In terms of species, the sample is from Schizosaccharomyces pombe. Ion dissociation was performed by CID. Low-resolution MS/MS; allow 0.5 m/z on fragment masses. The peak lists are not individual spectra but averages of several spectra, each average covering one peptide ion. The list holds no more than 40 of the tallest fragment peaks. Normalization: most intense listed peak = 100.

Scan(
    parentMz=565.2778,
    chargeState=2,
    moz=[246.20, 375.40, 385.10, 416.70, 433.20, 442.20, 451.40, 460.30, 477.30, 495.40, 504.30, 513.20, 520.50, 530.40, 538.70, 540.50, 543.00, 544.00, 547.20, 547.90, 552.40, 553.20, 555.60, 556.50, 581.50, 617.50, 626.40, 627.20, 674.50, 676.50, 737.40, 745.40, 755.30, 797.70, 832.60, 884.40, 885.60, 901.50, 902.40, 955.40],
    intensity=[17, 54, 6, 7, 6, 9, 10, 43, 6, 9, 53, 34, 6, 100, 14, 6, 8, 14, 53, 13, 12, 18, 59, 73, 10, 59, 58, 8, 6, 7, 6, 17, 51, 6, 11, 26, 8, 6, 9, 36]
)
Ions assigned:
precursor-H2O++	556.50
y5	617.50
b6	626.40
y3	375.40
y4	504.30
b7	755.30
y8++	460.30
b9	955.40
b5	513.20
b8	884.40
y6	745.40
y2	246.20
y7	832.60
y8-H2O++	451.40
b5-H2O	495.40
y8-NH3	902.40
b8 isotope	885.60
y7++	416.70
b4	385.10
y8-H2O	901.50
b7-H2O	737.40
Shortlist: {"Q[Gln->pyro-Glu]VSSQLEEAR": "99%"}
Calculated monoisotopic mass: 1128.5411 Da
Protein match: Sporulation-specific protein 15 (spo15, Q10411)
Residues whose order the peaks leave open: Q1-V2